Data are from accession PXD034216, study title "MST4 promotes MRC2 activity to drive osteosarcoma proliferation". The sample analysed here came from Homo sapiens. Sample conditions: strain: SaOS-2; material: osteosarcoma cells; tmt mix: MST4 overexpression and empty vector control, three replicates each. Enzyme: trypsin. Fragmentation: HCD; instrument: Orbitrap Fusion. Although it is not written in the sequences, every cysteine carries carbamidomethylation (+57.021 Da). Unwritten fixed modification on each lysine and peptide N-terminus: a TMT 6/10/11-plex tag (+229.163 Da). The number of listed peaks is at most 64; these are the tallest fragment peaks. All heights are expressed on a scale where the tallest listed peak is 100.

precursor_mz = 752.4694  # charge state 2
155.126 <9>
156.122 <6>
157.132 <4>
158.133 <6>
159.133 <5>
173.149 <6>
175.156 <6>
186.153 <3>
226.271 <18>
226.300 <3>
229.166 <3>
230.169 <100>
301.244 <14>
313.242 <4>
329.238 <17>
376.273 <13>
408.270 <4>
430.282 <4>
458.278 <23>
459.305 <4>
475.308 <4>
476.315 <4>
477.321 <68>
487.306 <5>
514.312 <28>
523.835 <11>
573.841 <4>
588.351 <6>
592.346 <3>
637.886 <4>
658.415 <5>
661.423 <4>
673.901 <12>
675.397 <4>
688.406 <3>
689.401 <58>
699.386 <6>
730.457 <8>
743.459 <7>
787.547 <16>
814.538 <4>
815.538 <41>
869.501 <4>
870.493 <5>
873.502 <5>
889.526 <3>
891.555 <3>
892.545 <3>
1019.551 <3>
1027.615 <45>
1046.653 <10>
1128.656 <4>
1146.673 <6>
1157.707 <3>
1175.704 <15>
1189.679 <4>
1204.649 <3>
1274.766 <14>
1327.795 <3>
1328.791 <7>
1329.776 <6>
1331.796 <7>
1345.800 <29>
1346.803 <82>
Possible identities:
* VEKPDTK (0.99)
PTMs: only the fixed ones
Monoisotopic mass: 1502.9277 Da
Mass error: -2.3 ppm
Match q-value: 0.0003
From protein: Large ribosomal subunit protein eL6 (RPL6, Q02878)
Location: 6-12
Organism: Homo sapiens
Observed mass: 1502.924 Da
Stretches of unproven order: none
Annotated peaks:
m/z 230.169: whole tag
m/z 301.244: a1
m/z 329.238: b1
m/z 376.273: y1
m/z 430.282: a2
m/z 458.278: b2
m/z 459.305: y2-H2O
m/z 477.321: y2
m/z 487.306: int(EK)
m/z 514.312: b5²⁺
m/z 523.835: y5²⁺
m/z 588.351: y6²⁺
m/z 592.346: y3
m/z 689.401: y4
m/z 699.386: int(EKPD)
m/z 743.459: precursor-H2O²⁺
m/z 787.547: a3
m/z 815.538: b3
m/z 1027.615: b5
m/z 1046.653: y5
m/z 1128.656: b6
m/z 1175.704: y6